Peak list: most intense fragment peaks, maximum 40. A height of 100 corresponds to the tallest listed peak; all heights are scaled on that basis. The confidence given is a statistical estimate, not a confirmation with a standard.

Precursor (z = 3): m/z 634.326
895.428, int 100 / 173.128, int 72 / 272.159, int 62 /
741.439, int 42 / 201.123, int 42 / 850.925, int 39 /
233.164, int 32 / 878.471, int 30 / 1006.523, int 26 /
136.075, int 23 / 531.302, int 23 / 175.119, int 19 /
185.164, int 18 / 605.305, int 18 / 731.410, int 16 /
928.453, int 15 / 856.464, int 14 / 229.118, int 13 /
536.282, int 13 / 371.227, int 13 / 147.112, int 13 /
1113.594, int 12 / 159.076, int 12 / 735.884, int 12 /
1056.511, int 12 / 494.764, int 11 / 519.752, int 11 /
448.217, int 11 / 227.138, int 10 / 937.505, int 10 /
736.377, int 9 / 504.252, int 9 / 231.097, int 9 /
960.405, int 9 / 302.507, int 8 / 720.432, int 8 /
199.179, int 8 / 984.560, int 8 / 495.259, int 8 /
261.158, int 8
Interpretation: SLTEEEVEKDPIGWIR [0.99]
Theoretical neutral mass: 1899.9578 Da
Backbone bonds with an ion: 8 of 15
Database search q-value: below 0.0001
Measured neutral mass: 1899.956 Da
Ions assigned: 173.128 -> a2+; 175.119 -> y1+; 201.123 -> b2+; 371.227 -> y6++; 531.302 -> y4+; 735.884 -> y12++; 741.439 -> y6+; 850.925 -> y14++; 856.464 -> y7+; 984.560 -> y8+; 1113.594 -> y9+

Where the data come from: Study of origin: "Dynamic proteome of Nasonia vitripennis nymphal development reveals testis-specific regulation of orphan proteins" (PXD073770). This one is from Nasonia vitripennis. Peptides were produced with trypsin as the protease. These spectra were measured on Q Exactive HF.